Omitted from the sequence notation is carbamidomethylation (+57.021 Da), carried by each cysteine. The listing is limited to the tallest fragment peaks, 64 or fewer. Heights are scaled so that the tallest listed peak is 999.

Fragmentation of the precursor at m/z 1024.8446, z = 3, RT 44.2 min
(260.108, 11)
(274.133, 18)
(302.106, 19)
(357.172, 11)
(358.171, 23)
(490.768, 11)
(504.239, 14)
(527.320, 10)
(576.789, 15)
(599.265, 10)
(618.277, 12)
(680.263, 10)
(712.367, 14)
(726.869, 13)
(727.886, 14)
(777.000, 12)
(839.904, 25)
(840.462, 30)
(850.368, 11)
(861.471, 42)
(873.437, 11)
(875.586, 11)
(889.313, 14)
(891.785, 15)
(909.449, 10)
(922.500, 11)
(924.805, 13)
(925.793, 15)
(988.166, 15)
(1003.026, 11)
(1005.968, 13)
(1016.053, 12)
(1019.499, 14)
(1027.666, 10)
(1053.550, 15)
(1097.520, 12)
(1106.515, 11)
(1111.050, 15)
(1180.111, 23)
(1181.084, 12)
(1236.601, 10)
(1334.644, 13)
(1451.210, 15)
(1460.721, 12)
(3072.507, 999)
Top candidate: DWVTNVHDTYYLIGTAAGPHPYPVMVR
Match confidence: 90%
Mods: none; Share of listed intensity explained: 70%; Bonds covered: 7 of 26; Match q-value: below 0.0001; From protein: Tryptophan synthase beta chain (trpB, P12290); Position in protein: 188-214; Observed mass: 3071.512 Da
Fragment matches:
(260.108, 11) <?>
(274.133, 18) <?>
(302.106, 19) <?>
(357.172, 11) <?>
(358.171, 23) <?>
(490.768, 11) <?>
(504.239, 14) <?>
(527.320, 10) <?>
(576.789, 15) <?>
(599.265, 10) <?>
(618.277, 12) <?>
(680.263, 10) <?>
(712.367, 14) <?>
(726.869, 13) <y14^2+>
(727.886, 14) <?>
(777.000, 12) <?>
(839.904, 25) <?>
(840.462, 30) <?>
(850.368, 11) <?>
(861.471, 42) <y7>
(873.437, 11) <?>
(875.586, 11) <?>
(889.313, 14) <?>
(891.785, 15) <?>
(909.449, 10) <?>
(922.500, 11) <?>
(924.805, 13) <?>
(925.793, 15) <?>
(988.166, 15) <?>
(1003.026, 11) <y18^2+>
(1005.968, 13) <?>
(1016.053, 12) <?>
(1019.499, 14) <?>
(1027.666, 10) <?>
(1053.550, 15) <y19^2+>
(1097.520, 12) <b20-H2O^2+>
(1106.515, 11) <b20^2+>
(1111.050, 15) <y20^2+>
(1180.111, 23) <?>
(1181.084, 12) <?>
(1236.601, 10) <b22^2+>
(1334.644, 13) <b24^2+>
(1451.210, 15) <?>
(1460.721, 12) <?>
(3072.507, 999) <precursor>

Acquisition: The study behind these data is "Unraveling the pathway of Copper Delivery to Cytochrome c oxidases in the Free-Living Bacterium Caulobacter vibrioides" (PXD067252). Derived from Caulobacter vibrioides NA1000. Recorded for this sample: strain: NA1000; material: whole cells. Digestion protease: trypsin. The measurements were made on timsTOF Pro.